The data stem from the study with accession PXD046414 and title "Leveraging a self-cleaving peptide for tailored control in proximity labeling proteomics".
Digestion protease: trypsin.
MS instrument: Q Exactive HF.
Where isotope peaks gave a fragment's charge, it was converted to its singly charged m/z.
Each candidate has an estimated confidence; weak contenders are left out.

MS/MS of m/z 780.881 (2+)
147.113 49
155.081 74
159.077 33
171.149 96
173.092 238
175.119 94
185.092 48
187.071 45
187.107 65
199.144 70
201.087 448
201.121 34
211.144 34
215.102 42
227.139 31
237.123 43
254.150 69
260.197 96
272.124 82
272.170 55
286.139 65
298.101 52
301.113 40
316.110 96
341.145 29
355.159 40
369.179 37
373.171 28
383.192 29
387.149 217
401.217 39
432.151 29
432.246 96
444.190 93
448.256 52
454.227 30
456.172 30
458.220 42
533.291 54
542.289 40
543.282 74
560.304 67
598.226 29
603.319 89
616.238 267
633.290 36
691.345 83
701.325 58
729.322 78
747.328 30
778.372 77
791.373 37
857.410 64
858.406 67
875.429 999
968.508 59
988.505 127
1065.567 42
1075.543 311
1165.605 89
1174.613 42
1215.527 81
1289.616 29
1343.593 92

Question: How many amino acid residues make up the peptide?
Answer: 15 residues.

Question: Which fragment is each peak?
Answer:
- y1 +K, 147.11
- y2 +L, 260.20
- y4 +GD, 432.25
- y5 +Q, 560.30
- y6 +M, 691.35
- y7 +S, 778.37
- y8 +P, 875.43
- y9 +L, 988.51
- y10 +S, 1075.54
- y11 +V, 1174.61
- b2 +AE, 201.09
- b3 +A, 272.12
- b4 +D, 387.15
- y5-H2O, 542.29
- y5-NH3, 543.28
- y8-H2O, 857.41
- y8-NH3, 858.41
- a2, 173.09
- int(AD-CO), 159.08
- int(PS), 185.09
- int(AD), 187.07
- int(VS), 187.11
- int(SL), 201.12
- int(LP), 211.14
- int(DV), 215.10
- int(ADV), 286.14
- int(QGD), 301.11
- int(ADVS), 373.17
- int(MQGD), 432.15
- int(PSMQ), 444.19
- int(PSMQGD), 616.24

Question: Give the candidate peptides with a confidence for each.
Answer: AEADVSLPSMQGDLK (confidence 99%)